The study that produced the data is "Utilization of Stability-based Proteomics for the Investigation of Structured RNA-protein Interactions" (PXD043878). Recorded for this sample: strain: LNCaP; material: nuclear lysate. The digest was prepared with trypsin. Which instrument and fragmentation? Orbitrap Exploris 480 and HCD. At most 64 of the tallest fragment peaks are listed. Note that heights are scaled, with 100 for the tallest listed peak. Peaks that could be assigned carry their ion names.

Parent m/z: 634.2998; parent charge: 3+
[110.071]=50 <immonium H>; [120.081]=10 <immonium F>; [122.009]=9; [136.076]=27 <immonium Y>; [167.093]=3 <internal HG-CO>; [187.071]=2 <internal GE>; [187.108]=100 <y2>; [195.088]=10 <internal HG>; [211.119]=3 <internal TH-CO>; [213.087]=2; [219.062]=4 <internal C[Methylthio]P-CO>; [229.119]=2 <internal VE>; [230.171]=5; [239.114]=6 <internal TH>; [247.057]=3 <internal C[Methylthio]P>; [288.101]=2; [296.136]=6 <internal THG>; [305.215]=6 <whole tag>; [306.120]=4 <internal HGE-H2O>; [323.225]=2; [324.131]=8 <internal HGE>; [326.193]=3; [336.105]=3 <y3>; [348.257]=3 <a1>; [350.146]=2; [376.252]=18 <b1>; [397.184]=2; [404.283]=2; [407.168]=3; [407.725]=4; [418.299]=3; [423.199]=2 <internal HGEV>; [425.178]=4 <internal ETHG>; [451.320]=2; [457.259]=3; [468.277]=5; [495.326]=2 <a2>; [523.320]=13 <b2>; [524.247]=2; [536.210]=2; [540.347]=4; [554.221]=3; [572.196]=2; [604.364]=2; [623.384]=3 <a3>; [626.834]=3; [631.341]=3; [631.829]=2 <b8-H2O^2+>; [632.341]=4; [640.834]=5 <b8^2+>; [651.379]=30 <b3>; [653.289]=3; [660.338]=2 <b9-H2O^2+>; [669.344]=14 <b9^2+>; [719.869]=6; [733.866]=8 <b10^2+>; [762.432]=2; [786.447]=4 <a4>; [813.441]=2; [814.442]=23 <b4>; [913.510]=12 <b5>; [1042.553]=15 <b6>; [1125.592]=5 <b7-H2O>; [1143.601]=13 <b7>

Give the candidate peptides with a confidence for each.
[TMTpro]-AFQYVETHGEVC[Methylthio]PA
Estimated confidence: confident, 99%
Also possible: none

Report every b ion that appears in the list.
b1, b2, b3, b4, b5, b6, b7, b8, b9 and b10.

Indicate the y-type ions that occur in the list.
y2 and y3.

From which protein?
Thioredoxin-dependent peroxide reductase, mitochondrial (PRDX3, P30048), residues 218 to 231.